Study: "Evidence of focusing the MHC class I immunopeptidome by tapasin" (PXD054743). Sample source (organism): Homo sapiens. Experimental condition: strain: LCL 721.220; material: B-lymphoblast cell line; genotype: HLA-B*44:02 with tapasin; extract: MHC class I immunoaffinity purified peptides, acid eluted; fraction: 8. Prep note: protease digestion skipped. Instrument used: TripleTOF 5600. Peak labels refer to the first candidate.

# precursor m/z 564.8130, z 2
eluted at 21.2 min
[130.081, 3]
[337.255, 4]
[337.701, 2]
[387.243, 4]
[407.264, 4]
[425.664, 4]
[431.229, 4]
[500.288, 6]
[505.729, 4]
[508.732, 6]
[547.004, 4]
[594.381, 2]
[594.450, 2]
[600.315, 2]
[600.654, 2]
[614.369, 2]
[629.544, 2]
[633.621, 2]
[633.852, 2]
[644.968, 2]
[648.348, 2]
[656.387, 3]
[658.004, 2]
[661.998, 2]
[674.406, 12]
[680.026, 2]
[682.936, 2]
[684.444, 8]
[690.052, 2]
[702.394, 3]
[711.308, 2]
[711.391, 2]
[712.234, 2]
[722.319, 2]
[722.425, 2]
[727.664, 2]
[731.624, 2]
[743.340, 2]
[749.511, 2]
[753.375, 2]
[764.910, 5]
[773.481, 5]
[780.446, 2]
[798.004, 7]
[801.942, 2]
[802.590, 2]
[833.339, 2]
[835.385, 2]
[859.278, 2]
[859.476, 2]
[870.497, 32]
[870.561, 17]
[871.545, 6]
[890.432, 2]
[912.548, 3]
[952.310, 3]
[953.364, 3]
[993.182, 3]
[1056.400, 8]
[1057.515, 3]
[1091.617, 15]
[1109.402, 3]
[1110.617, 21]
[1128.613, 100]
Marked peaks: 674.406 y5, 773.481 y6 +V, 387.243 y6 2+, 500.288 y8 2+ +EP, 711.391 b6, 1128.613 precursor
Top candidate: EEPVKKRGW
Match confidence: fairly high
Calculated mass: 1127.6087 Da; Error: +2.4 ppm; Explained intensity: 34%; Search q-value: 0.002; From protein: SWI/SNF-related matrix-associated actin-dependent regulator of chromatin subfamily E member 1-related (HMG20B, Q9P0W2); Protein's organism: Homo sapiens; Precursor neutral mass: 1127.611 Da; Order taken from the database: E2-P3, R7-W9